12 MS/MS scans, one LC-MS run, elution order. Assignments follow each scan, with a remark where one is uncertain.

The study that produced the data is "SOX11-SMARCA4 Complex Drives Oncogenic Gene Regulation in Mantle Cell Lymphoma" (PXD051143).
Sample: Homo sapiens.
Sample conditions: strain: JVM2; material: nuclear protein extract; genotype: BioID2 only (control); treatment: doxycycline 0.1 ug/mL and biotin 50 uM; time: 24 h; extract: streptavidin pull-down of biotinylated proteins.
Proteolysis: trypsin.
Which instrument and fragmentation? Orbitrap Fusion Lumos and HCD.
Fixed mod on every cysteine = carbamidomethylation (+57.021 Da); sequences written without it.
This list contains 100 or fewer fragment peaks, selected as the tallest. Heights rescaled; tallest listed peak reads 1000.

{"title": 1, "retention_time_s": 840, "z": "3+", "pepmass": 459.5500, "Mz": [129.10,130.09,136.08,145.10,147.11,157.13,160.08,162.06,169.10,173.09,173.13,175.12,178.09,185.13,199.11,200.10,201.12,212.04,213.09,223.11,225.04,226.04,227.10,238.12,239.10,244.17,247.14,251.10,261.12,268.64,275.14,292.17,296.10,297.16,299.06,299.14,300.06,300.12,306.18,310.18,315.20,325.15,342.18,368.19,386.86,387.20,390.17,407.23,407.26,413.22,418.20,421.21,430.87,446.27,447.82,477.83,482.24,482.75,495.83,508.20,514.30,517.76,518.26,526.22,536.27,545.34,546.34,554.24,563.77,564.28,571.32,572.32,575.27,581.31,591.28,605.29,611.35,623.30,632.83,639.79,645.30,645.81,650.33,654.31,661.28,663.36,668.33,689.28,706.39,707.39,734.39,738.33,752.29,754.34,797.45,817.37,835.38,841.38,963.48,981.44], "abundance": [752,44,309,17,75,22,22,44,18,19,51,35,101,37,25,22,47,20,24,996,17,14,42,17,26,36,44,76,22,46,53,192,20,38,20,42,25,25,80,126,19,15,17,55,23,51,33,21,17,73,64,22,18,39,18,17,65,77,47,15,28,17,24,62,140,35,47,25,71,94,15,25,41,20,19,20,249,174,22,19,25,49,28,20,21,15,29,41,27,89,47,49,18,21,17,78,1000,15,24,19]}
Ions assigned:
- 129.10: y1-H2O
- 130.09: y1-NH3
- 136.08: immonium Y
- 147.11: y1
- 199.11: internal-PE-CO
- 213.09: internal-PD
- 223.11: a2
- 227.10: internal-PE
- 251.10: b2
- 268.64: y4++
- 292.17: y2-H2O
- 300.12: internal-PDS
- 310.18: y2
- 390.17: internal-PEY
- 418.20: y7++
- 421.21: y3-H2O
- 482.24: y8++
- 482.75: y8++ 13C
- 518.26: y4-H2O
- 526.22: internal-PDSPE
- 536.27: y4
- 563.77: y9++
- 564.28: y9++ 13C
- 605.29: y5-H2O
- 623.30: y5
- 645.30: y10++
- 689.28: internal-PDSPEY
- 738.33: y6
- 754.34: b6
- 817.37: y7-H2O
- 835.38: y7
- 841.38: b7
- 963.48: y8
Call: SYYKPDSPEYK
ID confidence: almost certain
Chemical formula: C64H89N13O21 | Bonds covered: 9 of 10 | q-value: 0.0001 | Source protein: Protein polybromo-1 (PBRM1, Q86U86)
Likely co-fragmented peptide: AQAAAPASVPAQAPK, charge 3, m/z 459.92; its peaks: b2 200.10, y2 244.17, y3 315.20, b4 342.18, b5 413.22, y5 514.30, b7 581.31, y6 611.35, b8 668.33, y8 797.45

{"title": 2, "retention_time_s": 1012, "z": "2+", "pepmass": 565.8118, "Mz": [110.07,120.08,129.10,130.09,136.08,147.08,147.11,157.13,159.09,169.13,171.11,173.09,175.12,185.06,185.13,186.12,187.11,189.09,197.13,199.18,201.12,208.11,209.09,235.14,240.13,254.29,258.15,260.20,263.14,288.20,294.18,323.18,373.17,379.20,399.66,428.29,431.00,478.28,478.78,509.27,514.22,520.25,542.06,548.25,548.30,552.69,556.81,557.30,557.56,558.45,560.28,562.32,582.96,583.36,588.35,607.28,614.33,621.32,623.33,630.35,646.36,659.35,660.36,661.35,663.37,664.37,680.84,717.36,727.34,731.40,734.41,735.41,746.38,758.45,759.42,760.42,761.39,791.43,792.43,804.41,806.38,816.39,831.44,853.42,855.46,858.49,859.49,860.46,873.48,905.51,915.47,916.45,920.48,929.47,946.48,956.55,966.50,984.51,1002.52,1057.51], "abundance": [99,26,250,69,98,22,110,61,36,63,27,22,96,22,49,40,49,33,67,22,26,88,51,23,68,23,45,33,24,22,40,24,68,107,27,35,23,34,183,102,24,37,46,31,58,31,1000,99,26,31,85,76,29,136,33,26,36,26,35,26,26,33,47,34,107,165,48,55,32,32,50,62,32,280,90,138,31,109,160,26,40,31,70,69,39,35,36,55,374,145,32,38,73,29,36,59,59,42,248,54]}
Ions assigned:
- 129.10: y1-H2O
- 130.09: y1-NH3
- 147.11: y1
- 201.12: y2-NH3
- 240.13: b2-H2O
- 258.15: b2
- 556.81: precursor-H2O++
- 557.30: precursor-NH3++
- 614.33: b5
- 855.46: y8-H2O
- 873.48: y8
- 966.50: b9-H2O
- 984.51: b9
- 1002.52: y9
Call: KEREAELGAK
ID confidence: highly likely
Chemical formula: C47H83N15O17 | Bonds covered: 4 of 9 | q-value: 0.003 | Source protein: Polyadenylate-binding protein 4 (PABPC4, Q13310)

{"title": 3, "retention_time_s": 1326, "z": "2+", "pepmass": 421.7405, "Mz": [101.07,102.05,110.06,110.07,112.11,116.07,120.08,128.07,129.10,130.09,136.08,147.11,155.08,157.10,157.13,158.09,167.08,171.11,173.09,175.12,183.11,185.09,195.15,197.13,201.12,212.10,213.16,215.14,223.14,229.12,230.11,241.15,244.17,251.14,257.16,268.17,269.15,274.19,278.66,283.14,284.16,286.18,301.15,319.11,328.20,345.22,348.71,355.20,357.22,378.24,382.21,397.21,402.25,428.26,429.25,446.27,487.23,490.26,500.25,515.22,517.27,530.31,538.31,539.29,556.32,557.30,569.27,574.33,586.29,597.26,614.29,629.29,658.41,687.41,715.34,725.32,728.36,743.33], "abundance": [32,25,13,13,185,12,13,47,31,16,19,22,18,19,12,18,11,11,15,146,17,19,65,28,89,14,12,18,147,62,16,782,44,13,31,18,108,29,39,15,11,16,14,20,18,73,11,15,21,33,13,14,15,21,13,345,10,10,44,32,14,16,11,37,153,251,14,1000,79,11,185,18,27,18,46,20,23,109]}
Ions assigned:
- 102.05: immonium E
- 158.09: y1-NH3
- 171.11: b2
- 175.12: y1
- 268.17: b3
- 355.20: b4
- 557.30: y5-H2O
Call: VAPSELAR
ID confidence: about even

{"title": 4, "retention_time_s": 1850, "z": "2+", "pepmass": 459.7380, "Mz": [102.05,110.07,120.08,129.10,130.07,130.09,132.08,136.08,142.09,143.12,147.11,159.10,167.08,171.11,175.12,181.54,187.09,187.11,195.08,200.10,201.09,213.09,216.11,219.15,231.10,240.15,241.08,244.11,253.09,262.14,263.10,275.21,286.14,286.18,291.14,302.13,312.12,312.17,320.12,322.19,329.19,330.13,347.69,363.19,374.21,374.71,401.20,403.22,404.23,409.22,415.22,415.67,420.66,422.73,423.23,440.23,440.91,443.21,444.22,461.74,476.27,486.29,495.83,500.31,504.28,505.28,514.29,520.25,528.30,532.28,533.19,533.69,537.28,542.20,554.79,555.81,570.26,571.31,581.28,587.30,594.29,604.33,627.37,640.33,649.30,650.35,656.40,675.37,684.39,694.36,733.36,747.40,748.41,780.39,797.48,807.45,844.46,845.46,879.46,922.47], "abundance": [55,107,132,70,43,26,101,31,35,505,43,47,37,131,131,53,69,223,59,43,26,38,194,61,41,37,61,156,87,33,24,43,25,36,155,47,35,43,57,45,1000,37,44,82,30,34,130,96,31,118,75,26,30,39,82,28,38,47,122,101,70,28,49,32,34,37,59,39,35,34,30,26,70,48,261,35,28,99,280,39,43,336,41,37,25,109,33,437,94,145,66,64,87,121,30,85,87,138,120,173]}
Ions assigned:
- 129.10: y1-H2O
- 130.09: y1-NH3
- 147.11: y1
- 216.11: a2
- 244.11: b2
- 262.14: y2
- 363.19: y3
- 476.27: y4
- 587.30: y5-NH3
- 604.33: y5
- 675.37: y6
Call: GWAQLTDK
ID confidence: almost certain
Chemical formula: C41H63N11O13 | Bonds covered: 6 of 7 | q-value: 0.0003 | Source protein: U5 small nuclear ribonucleoprotein 200 kDa helicase (SNRNP200, O75643)
Likely co-fragmented peptide: VFDGIPPPYDKK, charge 3, m/z 459.25; its peaks: y2 275.21, b5 532.28, y5 650.35, y6 747.40, y7 844.46

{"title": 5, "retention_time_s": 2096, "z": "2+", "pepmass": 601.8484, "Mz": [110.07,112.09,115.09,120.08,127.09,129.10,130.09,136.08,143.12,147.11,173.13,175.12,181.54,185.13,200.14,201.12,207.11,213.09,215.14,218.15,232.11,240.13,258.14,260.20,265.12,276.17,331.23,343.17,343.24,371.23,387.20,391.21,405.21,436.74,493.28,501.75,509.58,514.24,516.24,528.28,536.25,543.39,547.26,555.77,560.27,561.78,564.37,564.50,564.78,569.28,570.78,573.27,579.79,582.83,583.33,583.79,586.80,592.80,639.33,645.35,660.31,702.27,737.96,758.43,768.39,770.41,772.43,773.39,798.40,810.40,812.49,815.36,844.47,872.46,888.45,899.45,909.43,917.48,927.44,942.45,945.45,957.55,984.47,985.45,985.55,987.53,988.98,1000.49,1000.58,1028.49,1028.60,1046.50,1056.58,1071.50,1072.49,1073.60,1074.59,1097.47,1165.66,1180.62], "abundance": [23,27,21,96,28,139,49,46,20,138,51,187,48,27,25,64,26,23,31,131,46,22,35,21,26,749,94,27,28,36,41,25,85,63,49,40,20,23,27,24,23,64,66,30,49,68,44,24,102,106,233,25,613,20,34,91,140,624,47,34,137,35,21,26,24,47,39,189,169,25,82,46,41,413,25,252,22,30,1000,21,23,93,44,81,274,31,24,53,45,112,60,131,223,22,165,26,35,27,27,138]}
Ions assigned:
- 112.09: immonium R-NH3
- 120.08: immonium F
- 129.10: y1-H2O
- 130.09: y1-NH3
- 147.11: y1
- 200.14: y2-H2O
- 201.12: y2-NH3
- 207.11: a2
- 218.15: y2
- 331.23: y3
- 387.20: b7++
- 391.21: b3
- 436.74: b8++
- 493.28: b9++
- 543.39: y5
- 660.31: b6
- 773.39: b7
- 812.49: y8
- 844.47: a8
- 872.46: b8
- 957.55: a9
- 985.55: b9
- 1028.60: a10
- 1056.58: b10
Call: SFRPGDIVLAK
ID confidence: almost certain
Chemical formula: C55H91N15O15 | Bonds covered: 6 of 10 | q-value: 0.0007 | Source protein: Exosome complex component CSL4 (EXOSC1, Q9Y3B2)

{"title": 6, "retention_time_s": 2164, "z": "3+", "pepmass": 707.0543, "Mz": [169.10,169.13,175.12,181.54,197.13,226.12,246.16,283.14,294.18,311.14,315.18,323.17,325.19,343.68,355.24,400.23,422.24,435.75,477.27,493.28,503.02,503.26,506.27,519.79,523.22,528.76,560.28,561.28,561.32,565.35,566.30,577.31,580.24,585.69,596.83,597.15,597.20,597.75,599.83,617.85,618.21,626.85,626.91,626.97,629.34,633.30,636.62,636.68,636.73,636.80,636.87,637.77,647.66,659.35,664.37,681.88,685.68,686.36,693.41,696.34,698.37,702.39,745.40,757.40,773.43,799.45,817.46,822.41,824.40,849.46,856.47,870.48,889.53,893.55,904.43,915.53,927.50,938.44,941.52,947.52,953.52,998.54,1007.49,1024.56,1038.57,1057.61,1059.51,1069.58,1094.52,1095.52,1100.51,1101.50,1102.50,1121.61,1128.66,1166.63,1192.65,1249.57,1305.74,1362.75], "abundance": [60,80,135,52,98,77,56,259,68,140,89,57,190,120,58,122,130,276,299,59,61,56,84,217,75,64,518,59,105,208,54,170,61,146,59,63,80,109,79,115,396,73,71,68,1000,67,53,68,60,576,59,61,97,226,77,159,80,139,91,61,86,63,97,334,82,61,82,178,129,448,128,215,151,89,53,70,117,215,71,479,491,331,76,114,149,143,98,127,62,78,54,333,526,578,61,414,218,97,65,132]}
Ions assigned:
- 175.12: y1
- 226.12: b3
- 294.18: internal-PPV
- 315.18: y5++
- 323.17: b4
- 325.19: internal-PVQ
- 422.24: b5
- 477.27: y8++
- 493.28: internal-PAPVQ
- 506.27: internal-PASHI
- 561.32: y10++
- 565.35: y5-CH4SO
- 577.31: internal-PASHIA
- 596.83: y11++
- 629.34: y5
- 659.35: b8-H2O
- 664.37: y19+++
- 681.88: b15++
- 693.41: y6-CH4SO
- 757.40: y6
- 817.46: y16-CH4SO++
- 849.46: y16++
- 856.47: y7
- 889.53: y8-CH4SO
- 915.53: y18-CH4SO++
- 927.50: b10
- 947.52: y18++
- 953.52: y8
- 998.54: b11
- 1024.56: y9
- 1057.61: y10-CH4SO
- 1121.61: y10
- 1128.66: y11-CH4SO
- 1166.63: b13
- 1192.65: y11
- 1305.74: y12
- 1362.75: b15
Call: AGPPVPASHIAPAPVQPPM[Oxidation]IR
ID confidence: almost certain
Chemical formula: C96H155N27O25S | Bonds covered: 13 of 20 | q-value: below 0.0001 | Source protein: AT-rich interactive domain-containing protein 1A (ARID1A, O14497)

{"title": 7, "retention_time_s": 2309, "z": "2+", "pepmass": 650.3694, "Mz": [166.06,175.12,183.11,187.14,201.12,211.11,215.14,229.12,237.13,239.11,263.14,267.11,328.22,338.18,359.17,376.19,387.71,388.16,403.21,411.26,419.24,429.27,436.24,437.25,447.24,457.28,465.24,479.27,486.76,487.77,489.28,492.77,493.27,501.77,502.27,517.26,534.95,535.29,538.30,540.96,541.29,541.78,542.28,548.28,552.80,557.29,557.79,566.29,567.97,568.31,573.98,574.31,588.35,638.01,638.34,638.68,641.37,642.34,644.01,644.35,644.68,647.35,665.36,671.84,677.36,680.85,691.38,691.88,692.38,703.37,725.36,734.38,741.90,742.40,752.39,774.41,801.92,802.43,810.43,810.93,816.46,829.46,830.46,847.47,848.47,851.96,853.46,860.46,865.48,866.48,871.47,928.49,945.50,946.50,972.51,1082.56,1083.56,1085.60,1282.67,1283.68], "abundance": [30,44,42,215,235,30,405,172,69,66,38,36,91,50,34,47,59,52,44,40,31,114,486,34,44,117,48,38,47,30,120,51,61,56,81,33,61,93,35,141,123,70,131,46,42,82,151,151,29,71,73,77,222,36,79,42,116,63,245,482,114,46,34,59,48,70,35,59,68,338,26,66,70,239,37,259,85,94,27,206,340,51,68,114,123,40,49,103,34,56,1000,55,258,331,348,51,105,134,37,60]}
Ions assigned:
- 187.14: a2
- 215.14: b2
- 328.22: b3
- 387.71: y7++
- 411.26: b4-H2O
- 429.27: b4
- 436.24: y8++
- 457.28: y4
- 486.76: y9++
- 641.37: precursor-H2O++
- 677.36: y6
- 774.41: y7
- 871.47: y8
- 972.51: y9
- 1085.60: y10
Call: TLITPPGYPNVK
ID confidence: almost certain
Chemical formula: C61H98N14O17 | Bonds covered: 6 of 11 | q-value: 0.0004 | Source protein: Lethal(3)malignant brain tumor-like protein 3 (L3MBTL3, Q96JM7)

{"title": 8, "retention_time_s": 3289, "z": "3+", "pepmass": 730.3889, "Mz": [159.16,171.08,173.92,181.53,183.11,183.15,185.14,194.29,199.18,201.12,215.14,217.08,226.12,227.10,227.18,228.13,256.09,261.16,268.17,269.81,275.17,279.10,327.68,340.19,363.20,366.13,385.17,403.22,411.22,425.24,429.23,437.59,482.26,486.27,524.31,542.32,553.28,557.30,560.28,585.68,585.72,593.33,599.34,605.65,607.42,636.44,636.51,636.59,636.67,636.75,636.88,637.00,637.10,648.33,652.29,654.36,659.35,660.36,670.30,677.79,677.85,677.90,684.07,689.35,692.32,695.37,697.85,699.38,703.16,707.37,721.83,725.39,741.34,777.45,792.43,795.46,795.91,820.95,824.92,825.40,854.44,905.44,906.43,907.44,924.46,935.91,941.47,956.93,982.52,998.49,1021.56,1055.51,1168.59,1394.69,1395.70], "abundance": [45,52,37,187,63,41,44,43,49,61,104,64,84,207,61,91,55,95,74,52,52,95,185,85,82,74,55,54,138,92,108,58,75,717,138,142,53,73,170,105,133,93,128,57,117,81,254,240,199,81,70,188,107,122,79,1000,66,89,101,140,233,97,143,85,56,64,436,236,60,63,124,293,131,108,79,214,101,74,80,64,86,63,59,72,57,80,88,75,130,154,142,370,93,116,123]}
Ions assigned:
- 201.12: a2
- 215.14: internal-TL
- 217.08: internal-SE
- 226.12: internal-PQ
- 227.10: internal-PE
- 228.13: internal-IGG
- 261.16: y2
- 268.17: internal-LGP
- 327.68: y6++
- 340.19: internal-PEI
- 363.20: y7++
- 385.17: internal-SEAP
- 411.22: b4-H2O
- 429.23: b4
- 486.27: y4
- 524.31: b5-H2O
- 542.32: b5
- 557.30: y5
- 593.33: internal-PVPEIG
- 599.34: b6
- 654.36: y6
- 697.85: y14++
- 725.39: y7
- 777.45: b8-H2O
- 795.46: b8
- 795.91: y16++
- 854.44: y8
- 941.47: y9
- 998.49: y10
- 1021.56: b10
- 1055.51: y11
- 1168.59: y12
- 1394.69: y14
- 1395.70: y14 13C
Call: LDVTLGPVPEIGGSEAPAPQNK
ID confidence: almost certain
Chemical formula: C96H157N25O33 | Bonds covered: 14 of 21 | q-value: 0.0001 | Source protein: Probable rRNA-processing protein EBP2 (EBNA1BP2, Q99848)

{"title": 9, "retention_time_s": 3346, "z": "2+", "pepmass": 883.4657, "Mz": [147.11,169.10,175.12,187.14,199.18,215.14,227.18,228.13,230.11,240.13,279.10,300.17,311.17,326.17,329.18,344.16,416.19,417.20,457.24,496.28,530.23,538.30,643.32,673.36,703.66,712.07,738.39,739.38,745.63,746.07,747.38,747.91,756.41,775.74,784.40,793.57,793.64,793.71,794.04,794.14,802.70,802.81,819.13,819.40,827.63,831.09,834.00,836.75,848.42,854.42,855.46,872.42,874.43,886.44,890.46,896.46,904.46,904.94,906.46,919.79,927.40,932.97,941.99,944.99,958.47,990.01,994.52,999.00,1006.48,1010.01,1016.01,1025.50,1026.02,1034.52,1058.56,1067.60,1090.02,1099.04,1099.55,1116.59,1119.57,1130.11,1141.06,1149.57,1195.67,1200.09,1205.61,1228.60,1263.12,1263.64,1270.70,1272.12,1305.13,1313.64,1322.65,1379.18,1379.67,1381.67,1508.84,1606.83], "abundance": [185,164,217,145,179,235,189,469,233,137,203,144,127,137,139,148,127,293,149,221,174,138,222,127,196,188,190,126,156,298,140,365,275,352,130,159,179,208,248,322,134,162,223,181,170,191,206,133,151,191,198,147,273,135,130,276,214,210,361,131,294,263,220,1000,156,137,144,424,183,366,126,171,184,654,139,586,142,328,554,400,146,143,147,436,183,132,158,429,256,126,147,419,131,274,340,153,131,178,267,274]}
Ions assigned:
- 175.12: y1
- 228.13: b2
- 738.39: y8
- 1034.52: y12
- 1149.57: y13
- 1205.61: b12-NH3
Call: QVILYDPAAGPPGSAGPR
ID confidence: more likely than not
Other candidates: VQILYDPAAGPPGSAGPR, less likely
The peaks leave doubt about the order of one residue pair.

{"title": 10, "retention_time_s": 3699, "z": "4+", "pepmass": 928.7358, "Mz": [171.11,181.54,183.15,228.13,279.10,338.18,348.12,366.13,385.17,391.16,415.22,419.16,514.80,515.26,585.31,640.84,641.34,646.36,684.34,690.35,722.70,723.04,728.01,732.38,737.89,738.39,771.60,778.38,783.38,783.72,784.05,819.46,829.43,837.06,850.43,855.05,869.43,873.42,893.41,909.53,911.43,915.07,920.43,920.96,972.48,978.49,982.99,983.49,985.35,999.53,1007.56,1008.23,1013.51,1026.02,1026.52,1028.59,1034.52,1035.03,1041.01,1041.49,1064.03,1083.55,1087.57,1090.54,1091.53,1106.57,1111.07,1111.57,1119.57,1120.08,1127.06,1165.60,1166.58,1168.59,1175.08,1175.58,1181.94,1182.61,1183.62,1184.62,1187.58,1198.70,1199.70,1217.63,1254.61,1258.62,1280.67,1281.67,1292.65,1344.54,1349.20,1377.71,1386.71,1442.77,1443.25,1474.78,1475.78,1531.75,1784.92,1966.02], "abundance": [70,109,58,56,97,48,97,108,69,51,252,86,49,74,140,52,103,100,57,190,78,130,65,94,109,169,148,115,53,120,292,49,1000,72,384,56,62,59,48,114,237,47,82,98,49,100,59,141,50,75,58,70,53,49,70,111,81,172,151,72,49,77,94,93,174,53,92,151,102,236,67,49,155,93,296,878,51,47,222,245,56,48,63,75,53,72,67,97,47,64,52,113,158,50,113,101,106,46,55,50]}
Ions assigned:
- 171.11: b2
- 415.22: y7++
- 585.31: y5
- 640.84: y12++
- 732.38: y6
- 737.89: y14++
- 738.39: y14++ 13C
- 829.43: y7
- 999.53: y9
- 1034.52: y19-H2O++
- 1035.03: y19-NH3++
- 1119.57: b20++
- 1120.08: b20++ 13C
- 1183.62: y11
- 1184.62: y11 13C
- 1198.70: b11
- 1199.70: b11 13C
- 1280.67: y12
- 1281.67: y12 13C
- 1474.78: y14
- 1475.78: y14 13C
Call: AVPIPPHPIYIPPSM[Oxidation]MEHTLPPPPSGLPFNAQPR
ID confidence: about even
Other candidates: AVPIPPHPIYIPPSMM[Oxidation]EHTLPPPPSGLPFNAQPR, about even
Same sequence; the site is what is uncertain.
Source protein: U2 snRNP-associated SURP motif-containing protein (U2SURP, O15042)

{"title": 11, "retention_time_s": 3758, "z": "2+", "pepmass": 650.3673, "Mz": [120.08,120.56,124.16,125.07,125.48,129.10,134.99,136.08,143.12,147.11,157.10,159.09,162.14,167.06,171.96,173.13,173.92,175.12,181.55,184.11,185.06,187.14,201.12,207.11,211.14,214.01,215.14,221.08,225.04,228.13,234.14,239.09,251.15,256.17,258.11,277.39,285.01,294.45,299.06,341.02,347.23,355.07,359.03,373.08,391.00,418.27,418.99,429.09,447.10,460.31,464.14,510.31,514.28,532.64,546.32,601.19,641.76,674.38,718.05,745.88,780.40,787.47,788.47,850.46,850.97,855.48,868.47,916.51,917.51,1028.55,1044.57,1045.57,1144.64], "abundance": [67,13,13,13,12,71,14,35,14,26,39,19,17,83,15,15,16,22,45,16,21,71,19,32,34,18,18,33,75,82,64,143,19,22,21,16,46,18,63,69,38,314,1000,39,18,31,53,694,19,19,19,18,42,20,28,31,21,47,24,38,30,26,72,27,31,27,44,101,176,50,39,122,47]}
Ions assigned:
- 129.10: a2
- 147.11: y1
- 157.10: b2
- 234.14: y2
- 256.17: b3
- 347.23: y3
- 418.27: y4
- 546.32: y5
- 674.38: y6
- 787.47: y7
- 916.51: y8
- 1044.57: y9
Call: GVVQELQQAISK
ID confidence: highly likely
Chemical formula: C56H98N16O19 | Bonds covered: 10 of 11 | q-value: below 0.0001 | Source protein: Elongation factor 1-delta (EEF1D, P29692)

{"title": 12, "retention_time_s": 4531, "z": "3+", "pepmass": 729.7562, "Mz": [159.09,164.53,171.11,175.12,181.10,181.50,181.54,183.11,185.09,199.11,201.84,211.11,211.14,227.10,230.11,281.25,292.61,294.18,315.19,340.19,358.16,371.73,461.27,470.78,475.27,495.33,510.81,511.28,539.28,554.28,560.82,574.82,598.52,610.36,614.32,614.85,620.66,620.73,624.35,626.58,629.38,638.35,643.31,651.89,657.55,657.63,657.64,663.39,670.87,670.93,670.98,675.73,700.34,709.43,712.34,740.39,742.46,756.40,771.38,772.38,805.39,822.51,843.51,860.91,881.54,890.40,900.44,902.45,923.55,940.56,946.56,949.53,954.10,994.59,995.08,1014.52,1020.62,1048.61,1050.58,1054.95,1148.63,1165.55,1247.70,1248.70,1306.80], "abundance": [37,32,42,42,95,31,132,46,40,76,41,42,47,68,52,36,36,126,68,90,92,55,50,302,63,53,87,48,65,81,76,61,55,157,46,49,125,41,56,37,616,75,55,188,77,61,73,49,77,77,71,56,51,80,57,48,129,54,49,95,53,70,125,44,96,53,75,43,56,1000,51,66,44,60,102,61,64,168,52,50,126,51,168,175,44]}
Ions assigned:
- 171.11: internal-PT-CO
- 175.12: y1
- 181.10: internal-PT-H2O
- 199.11: internal-PT
- 211.14: internal-PL
- 227.10: internal-PE
- 315.19: y5++
- 340.19: internal-PEL
- 371.73: y6++
- 470.78: y8++
- 539.28: b6
- 554.28: internal-PELVD
- 574.82: b12++
- 610.36: a7
- 624.35: b13++
- 629.38: y5
- 638.35: b7
- 663.39: y18+++
- 709.43: y13-NH3++
- 742.46: y6
- 843.51: y7
- 881.54: y16++
- 940.56: y8
- 994.59: y18++
- 995.08: y18++ 13C
- 1148.63: b12
- 1247.70: b13
- 1248.70: b13 13C
Call: AGAPELVDKGPLVPTLPFPLR
ID confidence: almost certain
Chemical formula: C103H167N25O27 | Bonds covered: 10 of 20 | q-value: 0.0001 | Source protein: Chromobox protein homolog 7 (CBX7, O95931)